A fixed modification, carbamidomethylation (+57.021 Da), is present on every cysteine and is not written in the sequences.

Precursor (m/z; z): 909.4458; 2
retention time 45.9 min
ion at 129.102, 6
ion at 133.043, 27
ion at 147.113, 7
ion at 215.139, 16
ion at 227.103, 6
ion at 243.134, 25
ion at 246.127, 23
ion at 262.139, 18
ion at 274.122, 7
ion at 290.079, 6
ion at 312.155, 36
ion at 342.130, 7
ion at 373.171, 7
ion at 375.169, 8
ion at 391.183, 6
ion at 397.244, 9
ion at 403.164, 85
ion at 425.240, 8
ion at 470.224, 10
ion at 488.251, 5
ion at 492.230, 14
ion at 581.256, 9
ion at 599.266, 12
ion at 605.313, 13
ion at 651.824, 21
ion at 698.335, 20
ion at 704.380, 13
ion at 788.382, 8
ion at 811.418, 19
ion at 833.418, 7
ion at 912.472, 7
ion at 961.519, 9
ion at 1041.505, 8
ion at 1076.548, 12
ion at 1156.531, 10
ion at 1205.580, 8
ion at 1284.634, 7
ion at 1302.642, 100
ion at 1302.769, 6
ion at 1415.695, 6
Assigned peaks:
ion	m/z
y1	147.113
y2	262.139
y3	391.183
y4	492.230
y5	605.313
y6	704.380
y7	833.418
y8	961.519
y9	1076.548
y10	1205.580
y11	1302.642
y11^2+	651.824
y13^2+	788.382
b2	243.134
b3	403.164
y1-H2O	129.102
y3-H2O	373.171
y11-H2O	1284.634
a2	215.139
a3	375.169
int. PE	227.103
int. CL-CO	246.127
int. CL	274.122
int. EC	290.079
int. PED	342.130
int. PEDK	470.224
int. PEDKE	599.266
int. PEDKEV	698.335
Imm-C(cam)	133.043
Peptide matches:
1. LECLPEDKEVLTEDK, almost certain
Modifications: only the fixed ones
Chemical formula: C77H128N18O30S
Calculated monoisotopic mass: 1816.8764 Da
Mass error: +0.3 ppm
Matched intensity: 81%
Protein: Ubiquitin-like modifier-activating enzyme 1 (UBA1, P22314)
Position in protein: 429-443
Observed mass: 1816.877 Da
Stretches of unproven order: L1-E2

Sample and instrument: Sampled organism(s): Homo sapiens. Conditions of this sample: clinical group: histologically normal; time: adult; material: B cells; extract: basic reversed-phase peptide fractionation; method: basic reversed-phase fractionation, LTQ Orbitrap Elite; fraction: 16. Precursors were fragmented using HCD.